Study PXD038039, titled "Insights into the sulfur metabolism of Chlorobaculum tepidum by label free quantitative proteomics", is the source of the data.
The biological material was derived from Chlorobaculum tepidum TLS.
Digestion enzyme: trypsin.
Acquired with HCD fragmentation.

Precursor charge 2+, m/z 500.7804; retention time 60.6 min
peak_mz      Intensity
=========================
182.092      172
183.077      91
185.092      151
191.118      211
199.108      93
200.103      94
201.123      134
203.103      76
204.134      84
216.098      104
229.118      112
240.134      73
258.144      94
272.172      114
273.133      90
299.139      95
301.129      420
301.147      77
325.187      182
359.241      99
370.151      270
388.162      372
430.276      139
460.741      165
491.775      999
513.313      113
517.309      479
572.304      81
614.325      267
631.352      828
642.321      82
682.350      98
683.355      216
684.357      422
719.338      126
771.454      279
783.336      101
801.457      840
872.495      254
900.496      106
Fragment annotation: b2-H2O (182.092); b2-NH3 (183.077); b2 (200.103); y3 (359.241); y4 (430.276); precursor-H2O^2 (491.775); y5 (517.309); y6-NH3 (614.325); y6 (631.352); b7 (642.321); y8 (801.457); y9 (872.495)
Rank 1: QAGLNSAALR, secure
Molecular formula: C41H73N15O14 | Calculated monoisotopic mass: 999.5461 Da | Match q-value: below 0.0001 | Source protein: ATP-dependent DNA helicase RecG (recG, Q8KC51) | Precursor neutral mass: 999.546 Da